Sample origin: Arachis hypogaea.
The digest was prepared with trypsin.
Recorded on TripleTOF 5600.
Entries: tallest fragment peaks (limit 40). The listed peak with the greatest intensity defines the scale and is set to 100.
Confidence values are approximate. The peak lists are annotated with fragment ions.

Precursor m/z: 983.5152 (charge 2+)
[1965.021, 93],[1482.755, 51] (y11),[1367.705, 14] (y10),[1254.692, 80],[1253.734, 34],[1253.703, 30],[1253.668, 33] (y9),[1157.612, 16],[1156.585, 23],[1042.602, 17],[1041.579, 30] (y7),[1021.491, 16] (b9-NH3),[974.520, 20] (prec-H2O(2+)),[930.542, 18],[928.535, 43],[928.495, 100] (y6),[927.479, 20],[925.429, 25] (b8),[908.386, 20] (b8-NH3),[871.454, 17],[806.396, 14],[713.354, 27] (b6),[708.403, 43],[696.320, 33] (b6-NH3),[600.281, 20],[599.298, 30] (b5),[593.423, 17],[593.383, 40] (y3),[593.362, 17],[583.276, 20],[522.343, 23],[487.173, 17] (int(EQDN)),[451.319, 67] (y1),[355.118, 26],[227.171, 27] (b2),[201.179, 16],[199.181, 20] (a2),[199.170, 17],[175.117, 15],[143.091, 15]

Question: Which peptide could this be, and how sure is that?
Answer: LLEQDNPDLGYDAAK(itraq8)
Confidence: 0.99

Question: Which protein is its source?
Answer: Chaperonin CPN60-2 (Ahy_B09g098393, A0A444XRR8), residues 500 to 514; it is shared, with other genes numbering 1.

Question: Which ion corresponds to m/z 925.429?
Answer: What appears at m/z 925.429 is b8, namely the first 8 residues (LLEQDNPD), charge 1+.